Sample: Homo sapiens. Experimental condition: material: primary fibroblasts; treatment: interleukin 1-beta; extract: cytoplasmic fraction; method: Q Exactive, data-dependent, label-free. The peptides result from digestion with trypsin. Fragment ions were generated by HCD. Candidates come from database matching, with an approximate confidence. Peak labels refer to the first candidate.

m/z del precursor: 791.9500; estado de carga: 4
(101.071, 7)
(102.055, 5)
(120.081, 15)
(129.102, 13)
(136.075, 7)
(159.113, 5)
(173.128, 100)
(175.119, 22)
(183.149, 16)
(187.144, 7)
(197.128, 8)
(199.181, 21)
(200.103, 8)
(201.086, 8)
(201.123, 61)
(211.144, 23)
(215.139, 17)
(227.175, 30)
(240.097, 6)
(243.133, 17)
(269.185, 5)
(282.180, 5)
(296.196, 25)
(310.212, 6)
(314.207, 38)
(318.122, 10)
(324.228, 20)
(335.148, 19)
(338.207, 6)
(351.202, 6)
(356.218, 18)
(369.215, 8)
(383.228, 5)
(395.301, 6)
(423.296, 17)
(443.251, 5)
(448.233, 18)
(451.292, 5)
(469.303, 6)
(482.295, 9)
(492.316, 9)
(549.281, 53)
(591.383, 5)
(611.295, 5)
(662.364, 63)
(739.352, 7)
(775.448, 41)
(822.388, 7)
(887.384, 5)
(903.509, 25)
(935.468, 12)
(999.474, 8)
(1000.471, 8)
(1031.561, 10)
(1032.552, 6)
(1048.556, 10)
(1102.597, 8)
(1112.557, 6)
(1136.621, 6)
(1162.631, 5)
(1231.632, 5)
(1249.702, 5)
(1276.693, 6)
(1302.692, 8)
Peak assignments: 173.128 = a2; 662.364 = y5; 201.123 = b2; 549.281 = y4; 775.448 = y6; 314.207 = b3; 227.175 = int IL; 296.196 = b3-H2O; 903.509 = y7; 211.144 = int PL; 175.119 = y1; 199.181 = int IL-CO; 324.228 = int PLL; 335.148 = y2; 448.233 = y3; 215.139 = int IT; 423.296 = int VPLL; 243.133 = int EI; 183.149 = int PL-CO; 318.122 = y2-NH3; 1031.561 = y8; 197.128 = int VP; 200.103 = int AQ; 1302.692 = y11; 201.086 = int AE; 1102.597 = y9; 187.144 = int IT-CO; 101.071 = Imm-Q; 310.212 = int VPL; 443.251 = y7-H2O^2+; 102.055 = Imm-E
Putative peptide: SILLSVPLLVVDNKQEIAEAQQLITIC[+57.0215]R via the M+1 peak - fairly confident
PTMs: carbamidomethylation on C27
Molecular formula: C140H243N37O43S
Matched intensity: 75%
Bonds covered: 12 of 27
Protein: Coatomer subunit alpha (COPA, P53621)
Residues: 1031-1058
Protein's organism: Homo sapiens
Order not shown by the fragments: S1-I2, L4-I17, A18-E19